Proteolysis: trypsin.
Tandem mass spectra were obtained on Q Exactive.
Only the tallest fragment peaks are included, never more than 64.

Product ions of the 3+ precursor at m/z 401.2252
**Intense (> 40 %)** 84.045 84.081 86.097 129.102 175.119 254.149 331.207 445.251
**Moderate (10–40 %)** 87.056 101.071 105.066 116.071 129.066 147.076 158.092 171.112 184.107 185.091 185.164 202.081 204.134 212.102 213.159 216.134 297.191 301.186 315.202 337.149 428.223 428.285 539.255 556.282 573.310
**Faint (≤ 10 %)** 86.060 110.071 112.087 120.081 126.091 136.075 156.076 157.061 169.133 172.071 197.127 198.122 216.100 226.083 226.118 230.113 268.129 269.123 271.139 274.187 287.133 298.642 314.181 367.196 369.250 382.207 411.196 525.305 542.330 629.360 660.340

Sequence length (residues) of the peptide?
The peptide is 11 residues long.

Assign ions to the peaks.
y1 (175.12), y2 (274.19), y3 (331.21), y4 (445.25), y5 (573.31), y6 (660.34), b2 (216.13), b3 (315.20), b4 (428.29), b5 (542.33), b6 (629.36), y1-NH3 (158.09), y3-NH3 (314.18), y4-NH3 (428.22), y5-NH3 (556.28), b2-H2O (198.12), b3-H2O (297.19), b5-NH3 (525.31), internal NG (172.07), internal VL-CO (185.16), internal NS (202.08), internal VL (213.16), internal NGV (271.14), Q-NH3 immonium (84.05), K-NH3 immonium (84.08), L/I immonium (86.10), N immonium (87.06), Q immonium (101.07), R-NH3 immonium (112.09)

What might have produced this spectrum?
SKVLNSQNGVR
How sure: firm